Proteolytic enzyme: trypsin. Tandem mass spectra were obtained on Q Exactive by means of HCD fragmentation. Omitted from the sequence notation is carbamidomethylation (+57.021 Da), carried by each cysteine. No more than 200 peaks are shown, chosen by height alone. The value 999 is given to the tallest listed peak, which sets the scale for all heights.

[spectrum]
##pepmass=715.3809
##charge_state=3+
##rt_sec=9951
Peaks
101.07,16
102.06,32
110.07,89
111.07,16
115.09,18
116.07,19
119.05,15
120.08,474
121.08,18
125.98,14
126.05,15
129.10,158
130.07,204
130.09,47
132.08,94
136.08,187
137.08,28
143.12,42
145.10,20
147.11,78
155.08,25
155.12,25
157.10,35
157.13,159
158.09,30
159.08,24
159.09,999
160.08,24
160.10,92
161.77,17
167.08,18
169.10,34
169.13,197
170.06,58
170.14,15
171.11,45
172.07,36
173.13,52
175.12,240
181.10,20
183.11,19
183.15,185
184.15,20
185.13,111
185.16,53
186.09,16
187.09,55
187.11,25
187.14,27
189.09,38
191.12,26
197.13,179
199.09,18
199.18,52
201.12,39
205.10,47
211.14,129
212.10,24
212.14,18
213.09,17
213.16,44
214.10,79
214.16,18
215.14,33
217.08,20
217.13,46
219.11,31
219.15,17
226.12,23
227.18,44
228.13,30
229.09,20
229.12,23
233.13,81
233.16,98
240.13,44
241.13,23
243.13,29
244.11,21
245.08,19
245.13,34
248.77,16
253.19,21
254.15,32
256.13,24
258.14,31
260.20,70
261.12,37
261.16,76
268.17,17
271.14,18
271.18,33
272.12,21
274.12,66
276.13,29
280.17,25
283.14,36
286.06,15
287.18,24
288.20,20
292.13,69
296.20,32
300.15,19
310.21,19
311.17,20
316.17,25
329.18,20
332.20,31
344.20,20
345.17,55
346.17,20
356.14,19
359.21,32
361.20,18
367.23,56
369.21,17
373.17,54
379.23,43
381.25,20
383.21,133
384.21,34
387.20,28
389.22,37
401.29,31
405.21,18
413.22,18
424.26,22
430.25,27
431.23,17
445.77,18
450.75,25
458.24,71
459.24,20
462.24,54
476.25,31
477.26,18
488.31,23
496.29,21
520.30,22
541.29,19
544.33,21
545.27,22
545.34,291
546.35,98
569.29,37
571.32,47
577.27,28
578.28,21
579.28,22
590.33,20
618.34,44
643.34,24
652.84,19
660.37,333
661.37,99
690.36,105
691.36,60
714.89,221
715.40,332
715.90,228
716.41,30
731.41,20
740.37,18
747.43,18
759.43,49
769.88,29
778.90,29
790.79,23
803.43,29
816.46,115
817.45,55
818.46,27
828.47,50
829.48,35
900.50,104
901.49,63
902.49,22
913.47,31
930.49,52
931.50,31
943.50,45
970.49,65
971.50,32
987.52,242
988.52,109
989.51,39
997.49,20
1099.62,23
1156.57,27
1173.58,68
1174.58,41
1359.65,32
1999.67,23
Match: LAFGSIPVWWGNGVDGSLIR (favoured) / IAFGSIPVWWGNGVDGSLIR (outside chance)
Neutral mass: 2143.121 Da
Fragment ions, assuming the first: 120.08 [immonium F], 121.08 [immonium F 13C], 129.10 [internal-GV-CO], 157.10 [internal-GV], 157.13 [a2+], 158.09 [y1-NH3+], 159.09 [immonium W], 160.10 [immonium W 13C], 169.13 [internal-PV-CO], 170.14 [internal-PV-CO 13C], 172.07 [internal-GN], 173.13 [internal-SI-CO], 175.12 [y1+], 183.11 [internal-SI-H2O], 183.15 [internal-IP-CO], 184.15 [internal-IP-CO 13C], 185.13 [b2+], 191.12 [internal-AF-CO], 197.13 [internal-PV], 199.18 [internal-LI-CO], 201.12 [internal-SI], 205.10 [internal-FG], 211.14 [internal-IP], 219.11 [internal-AF], 227.18 [internal-LI], 229.09 [internal-GNG], 240.13 [internal-GSI-H2O], 244.11 [internal-WG], 258.14 [internal-GSI], 271.18 [y2-NH3+], 272.12 [internal-GVD], 274.12 [internal-FGS-H2O], 276.13 [internal-AFG], 288.20 [y2+], 292.13 [internal-FGS], 310.21 [internal-IPV], 332.20 [b3+], 373.17 [internal-WW], 383.21 [internal-PVW], 384.21 [internal-PVW 13C], 389.22 [b4+], 401.29 [y3+], 405.21 [internal-FGSI], 458.24 [b5-H2O+], 459.24 [b5-H2O+ 13C], 476.25 [b5+], 488.31 [y4+], 496.29 [internal-IPVW], 545.34 [y5+], 546.35 [y5+ 13C], 569.29 [internal-PVWW], 571.32 [b6-H2O+], 643.34 [y6-NH3+], 660.37 [y6+], 661.37 [y6+ 13C], 759.43 [y7+], 816.46 [y8+], 913.47 [y9-NH3+], 970.49 [y10-NH3+], 987.52 [y10+], 988.52 [y10+ 13C], 1156.57 [y11-NH3+]